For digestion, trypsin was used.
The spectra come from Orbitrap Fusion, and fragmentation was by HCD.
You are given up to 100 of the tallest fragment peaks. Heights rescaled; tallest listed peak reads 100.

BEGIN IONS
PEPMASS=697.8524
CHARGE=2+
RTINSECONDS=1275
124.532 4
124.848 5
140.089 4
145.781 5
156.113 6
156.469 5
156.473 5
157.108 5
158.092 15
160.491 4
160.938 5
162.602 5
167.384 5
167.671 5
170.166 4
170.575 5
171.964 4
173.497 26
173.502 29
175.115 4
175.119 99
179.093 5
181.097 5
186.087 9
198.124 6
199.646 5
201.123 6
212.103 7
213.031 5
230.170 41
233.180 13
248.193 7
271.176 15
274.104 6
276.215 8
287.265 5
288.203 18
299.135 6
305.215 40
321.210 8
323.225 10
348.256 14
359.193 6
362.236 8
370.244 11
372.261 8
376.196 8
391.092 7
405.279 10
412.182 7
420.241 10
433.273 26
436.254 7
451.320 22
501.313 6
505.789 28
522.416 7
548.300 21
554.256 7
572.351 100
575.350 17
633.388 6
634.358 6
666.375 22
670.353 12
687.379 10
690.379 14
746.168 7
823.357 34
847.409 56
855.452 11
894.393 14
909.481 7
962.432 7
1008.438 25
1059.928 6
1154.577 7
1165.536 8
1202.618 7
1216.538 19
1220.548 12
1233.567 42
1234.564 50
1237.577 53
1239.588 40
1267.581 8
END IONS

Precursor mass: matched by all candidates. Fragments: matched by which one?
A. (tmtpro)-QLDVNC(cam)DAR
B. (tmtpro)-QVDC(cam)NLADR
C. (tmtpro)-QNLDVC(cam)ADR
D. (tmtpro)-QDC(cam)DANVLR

D, namely (tmtpro)-QDC(cam)DANVLR. Matched b and y fragment ions: 3 for A, 3 for B, 3 for C and 12 for D.

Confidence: 0.99
Marked peaks:
- 175.119: y1+
- 288.203: y2+
- 501.313: y4+
- 572.351: y5+
- 687.379: y6+
- 847.409: y7+
- 962.432: y8+
- 433.273: b1+
- 548.300: b2+
- 823.357: b4+
- 894.393: b5+
- 1008.438: b6+
- 157.108: y1-H2O+
- 158.092: y1-NH3+
- 271.176: y2-NH3+
- 370.244: y3-NH3+
- 670.353: y6-NH3+
- 405.279: a1+
- 391.092: internal DC(cam)D
- 305.215: intact tag